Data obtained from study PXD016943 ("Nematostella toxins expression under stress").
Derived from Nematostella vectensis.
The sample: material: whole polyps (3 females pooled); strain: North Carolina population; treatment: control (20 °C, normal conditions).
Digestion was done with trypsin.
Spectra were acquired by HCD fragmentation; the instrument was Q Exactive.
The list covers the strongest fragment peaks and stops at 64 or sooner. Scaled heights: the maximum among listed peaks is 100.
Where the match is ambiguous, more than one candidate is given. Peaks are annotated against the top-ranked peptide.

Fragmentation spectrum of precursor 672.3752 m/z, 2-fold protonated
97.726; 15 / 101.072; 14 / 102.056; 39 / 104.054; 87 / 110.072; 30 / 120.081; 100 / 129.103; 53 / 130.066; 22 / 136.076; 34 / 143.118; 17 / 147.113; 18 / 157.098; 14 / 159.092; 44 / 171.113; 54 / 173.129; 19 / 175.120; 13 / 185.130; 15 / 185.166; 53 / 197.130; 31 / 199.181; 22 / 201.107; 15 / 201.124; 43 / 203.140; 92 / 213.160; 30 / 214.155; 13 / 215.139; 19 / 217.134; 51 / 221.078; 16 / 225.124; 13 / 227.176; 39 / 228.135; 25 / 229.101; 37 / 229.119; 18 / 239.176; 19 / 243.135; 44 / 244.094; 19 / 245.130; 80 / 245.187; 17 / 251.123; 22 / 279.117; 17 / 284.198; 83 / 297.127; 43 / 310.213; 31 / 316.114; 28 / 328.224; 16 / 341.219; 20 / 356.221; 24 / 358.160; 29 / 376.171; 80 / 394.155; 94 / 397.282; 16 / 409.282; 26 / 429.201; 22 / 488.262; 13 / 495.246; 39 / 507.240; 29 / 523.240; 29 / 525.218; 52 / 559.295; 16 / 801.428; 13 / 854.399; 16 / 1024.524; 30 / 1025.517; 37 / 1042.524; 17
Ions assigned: {"y2 +IA": 203.140, "b2 +VA": 171.113, "b3 +I": 284.198, "b4 +I": 397.282, "y2-H2O": 185.130, "b11-H2O": 1024.524, "b11-NH3": 1025.517, "a2": 143.118, "immonium W": 159.092}
Peptide matches: {"VAIIGSGNWGSVIA": 0.85}
Modifications: none
Elemental formula: C61H98N16O18
Calculated mass: 1342.7245 Da
Precursor mass error: +8.4 ppm
Share of listed intensity explained: 18%
Backbone bonds with an ion: 4 of 13
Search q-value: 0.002
Species: Nematostella vectensis
Termini: one end was not made by the enzyme
Residues the ladder does not order: V1-A2, G5-V12, I13-A14